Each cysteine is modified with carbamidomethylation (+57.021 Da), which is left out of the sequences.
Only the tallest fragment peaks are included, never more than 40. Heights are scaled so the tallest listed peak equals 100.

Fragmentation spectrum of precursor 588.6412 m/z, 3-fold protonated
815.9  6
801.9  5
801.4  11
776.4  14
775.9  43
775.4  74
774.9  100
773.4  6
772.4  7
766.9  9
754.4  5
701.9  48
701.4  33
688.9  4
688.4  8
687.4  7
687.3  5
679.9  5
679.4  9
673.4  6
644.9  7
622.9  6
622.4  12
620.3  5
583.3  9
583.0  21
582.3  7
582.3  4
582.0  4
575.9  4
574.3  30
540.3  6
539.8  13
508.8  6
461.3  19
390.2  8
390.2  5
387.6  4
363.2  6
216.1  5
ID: SQFGTVEKAEIIADKQ
How sure: firm
Monoisotopic mass: 1762.9101 Da | Error: -4.7 ppm | Cleavages seen: 8 of 15 | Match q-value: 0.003 | From protein: Heterogeneous nuclear ribonucleoprotein A0 (HNRNPA0, Q13151) | Residues: 119-134 | Neutral mass: 1762.902 Da
What each peak is:
* 390.2 = y3 +DKQ
* 461.3 = y4 +A
* 574.3 = y5 +I
* 687.4 = y6 +I
* 622.4 = y11^2+
* 701.4 = y13^2+ +GT
* 774.9 = y14^2+ +F
* 216.1 = b2 +SQ
* 363.2 = b3 +F
* 620.3 = b6 +GTV
* 583.0 = prec-18^3+

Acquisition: Derived from Homo sapiens. Sample details: material: neural retina; clinical group: healthy (no visual impairment). The sample was digested using chymotrypsin. The instrument was timsTOF Pro 2. The fragment scans are low resolution (about ±0.5 m/z).